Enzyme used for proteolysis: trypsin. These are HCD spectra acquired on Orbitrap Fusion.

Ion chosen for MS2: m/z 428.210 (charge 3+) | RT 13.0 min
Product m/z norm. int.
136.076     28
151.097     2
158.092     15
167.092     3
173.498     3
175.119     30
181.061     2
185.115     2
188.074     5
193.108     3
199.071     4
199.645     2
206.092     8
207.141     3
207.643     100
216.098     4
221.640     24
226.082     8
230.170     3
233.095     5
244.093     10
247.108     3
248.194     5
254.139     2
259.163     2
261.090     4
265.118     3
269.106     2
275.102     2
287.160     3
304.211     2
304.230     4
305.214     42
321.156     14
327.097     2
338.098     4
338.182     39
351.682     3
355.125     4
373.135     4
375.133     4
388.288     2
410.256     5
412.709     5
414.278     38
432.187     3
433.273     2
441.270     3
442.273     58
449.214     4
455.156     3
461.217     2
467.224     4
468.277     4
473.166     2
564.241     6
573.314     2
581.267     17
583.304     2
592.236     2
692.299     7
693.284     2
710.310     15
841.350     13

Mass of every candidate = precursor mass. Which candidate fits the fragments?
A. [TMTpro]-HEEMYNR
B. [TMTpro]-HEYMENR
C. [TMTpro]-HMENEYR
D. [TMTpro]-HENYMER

Selected: C, [TMTpro]-HMENEYR.

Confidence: 99%
What each peak is: 442.273 (b1), 305.214 (cleaved tag), 338.182 (y2), 414.278 (a1), 175.119 (y1), 136.076 (immonium Y), 221.640 (b1^2), 581.267 (y4), 158.092 (y1-NH3), 710.310 (y5), 321.156 (y2-NH3), 841.350 (y6), 244.093 (int EN), 226.082 (int EN-H2O), 692.299 (y5-H2O), 564.241 (y4-NH3), 233.095 (int ME-CO), 216.098 (int EN-CO), 467.224 (y3), 375.133 (int MEN), 355.125 (int ENE-H2O), 449.214 (y3-H2O), 261.090 (int ME), 373.135 (int ENE), 351.682 (b3^2), 287.160 (b2^2), 693.284 (y5-NH3), 573.314 (b2)